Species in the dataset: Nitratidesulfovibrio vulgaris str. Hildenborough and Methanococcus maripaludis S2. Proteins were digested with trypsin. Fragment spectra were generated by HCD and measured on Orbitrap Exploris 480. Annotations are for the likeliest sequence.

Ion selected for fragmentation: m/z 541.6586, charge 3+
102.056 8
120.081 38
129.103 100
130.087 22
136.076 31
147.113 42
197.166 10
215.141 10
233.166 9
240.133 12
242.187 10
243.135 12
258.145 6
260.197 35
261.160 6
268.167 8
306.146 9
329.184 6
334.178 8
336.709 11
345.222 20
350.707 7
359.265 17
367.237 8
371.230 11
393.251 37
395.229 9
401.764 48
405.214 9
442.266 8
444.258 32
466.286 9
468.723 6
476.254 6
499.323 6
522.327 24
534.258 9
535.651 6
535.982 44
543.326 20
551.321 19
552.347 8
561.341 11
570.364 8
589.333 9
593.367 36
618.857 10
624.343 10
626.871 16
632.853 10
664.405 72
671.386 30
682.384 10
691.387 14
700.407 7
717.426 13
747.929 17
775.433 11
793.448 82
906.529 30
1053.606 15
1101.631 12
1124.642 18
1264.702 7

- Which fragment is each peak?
  y1 at 147.113, y2 at 260.197, y3 at 359.265, y4 at 522.327, y5 at 593.367, y6 at 664.405, y7 at 793.448, y8 at 906.529, y9 at 1053.606, y10 at 1124.642, y11²⁺ at 626.871, y12²⁺ at 691.387, y13²⁺ at 747.929, b2 at 242.187, b3 at 371.230, b4 at 499.323, b5 at 570.364, b6 at 717.426, b10 at 1101.631, b10²⁺ at 551.321, b11 at 1264.702, b11²⁺ at 632.853, b12²⁺ at 682.384, y1-H2O at 129.103, y1-NH3 at 130.087, y7-H2O at 775.433, b5-H2O at 552.347, b6-NH3 at 700.407, b6-NH3²⁺ at 350.707, b11-NH3²⁺ at 624.343, p-H2O³⁺ at 535.651, p-NH3³⁺ at 535.982, internal-IE-CO at 215.141, internal-FL-CO at 233.166, internal-EK-H2O at 240.133, internal-IE at 243.135, internal-EK at 258.145, internal-FL at 261.160, internal-AAY at 306.146, internal-EKA at 329.184, internal-AYV at 334.178, internal-AAYV at 405.214, internal-IEKA at 442.266, internal-EKAF at 476.254, imm E at 102.056, imm F at 120.081, imm Y at 136.076

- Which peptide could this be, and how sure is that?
  * KIEKAFLEAAYVLK: 99%